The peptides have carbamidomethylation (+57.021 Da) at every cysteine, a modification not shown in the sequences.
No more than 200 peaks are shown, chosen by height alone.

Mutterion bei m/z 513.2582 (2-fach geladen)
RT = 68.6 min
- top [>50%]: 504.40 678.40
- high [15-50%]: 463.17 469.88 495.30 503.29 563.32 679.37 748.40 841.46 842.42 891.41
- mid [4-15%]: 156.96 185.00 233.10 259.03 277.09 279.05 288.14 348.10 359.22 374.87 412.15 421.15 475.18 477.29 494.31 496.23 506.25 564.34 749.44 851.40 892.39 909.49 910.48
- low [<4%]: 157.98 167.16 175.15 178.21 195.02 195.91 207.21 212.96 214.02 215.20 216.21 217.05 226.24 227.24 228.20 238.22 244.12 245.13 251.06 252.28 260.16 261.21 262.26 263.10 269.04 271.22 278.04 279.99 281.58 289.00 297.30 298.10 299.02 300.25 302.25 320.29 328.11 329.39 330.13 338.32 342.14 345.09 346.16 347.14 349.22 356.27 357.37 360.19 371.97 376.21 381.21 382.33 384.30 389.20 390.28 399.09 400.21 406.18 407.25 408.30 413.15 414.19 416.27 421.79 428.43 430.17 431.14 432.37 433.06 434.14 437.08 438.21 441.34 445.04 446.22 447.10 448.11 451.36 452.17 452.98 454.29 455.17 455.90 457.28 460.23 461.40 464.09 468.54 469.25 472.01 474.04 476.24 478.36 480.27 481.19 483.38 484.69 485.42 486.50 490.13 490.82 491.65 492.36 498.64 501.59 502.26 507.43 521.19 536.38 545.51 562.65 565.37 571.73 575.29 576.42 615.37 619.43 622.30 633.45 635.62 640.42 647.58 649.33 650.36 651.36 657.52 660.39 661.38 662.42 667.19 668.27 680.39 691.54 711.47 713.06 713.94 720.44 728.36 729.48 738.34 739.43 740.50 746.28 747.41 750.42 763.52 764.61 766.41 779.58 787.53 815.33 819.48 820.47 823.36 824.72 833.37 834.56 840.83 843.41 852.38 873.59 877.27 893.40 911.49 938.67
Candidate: SPYDGFAIR
Estimated confidence: 99%
Chemical formula: C47H68N12O14 | Calculated monoisotopic mass: 1024.4978 Da | Error: +3.9 ppm | Matched intensity: 49% | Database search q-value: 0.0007 | Precursor neutral mass: 1024.502 Da
Ions assigned: {"175.15": "y1+", "288.14": "y2+", "359.22": "y3+", "506.25": "y4+", "563.32": "y5+", "678.40": "y6+", "841.46": "y7+", "421.15": "y7++", "469.88": "y8++", "185.00": "b2+", "348.10": "b3+", "463.17": "b4+", "667.19": "b6+", "851.40": "b8+", "660.39": "y6-H2O+", "330.13": "b3-H2O+", "649.33": "b6-H2O+", "504.40": "p-H2O++", "360.19": "y3+ M+1", "464.09": "b4+ M+1", "507.43": "y4+ M+1", "564.34": "y5+ M+1", "650.36": "b6-H2O+ M+1", "661.38": "y6-H2O+ M+1", "679.37": "y6+ M+1", "842.42": "y7+ M+1", "852.38": "b8+ M+1"}

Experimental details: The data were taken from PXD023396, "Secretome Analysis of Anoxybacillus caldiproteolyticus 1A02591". The material is from Thermaerobacillus caldiproteolyticus. The sample: strain: 1A02591; material: culture supernatant (secretome); medium: casein medium (0.3% casein, 0.2% yeast extract, artificial seawater, pH 7.5); time: 12 h growth at 55°C; extract: TCA/acetone precipitated proteins, trypsin digest; genome: JAEILW000000000. Proteins were digested with trypsin. How were the spectra acquired? On LTQ Orbitrap Elite, using CID. Fragment masses are of low resolution, good to about 0.5 m/z.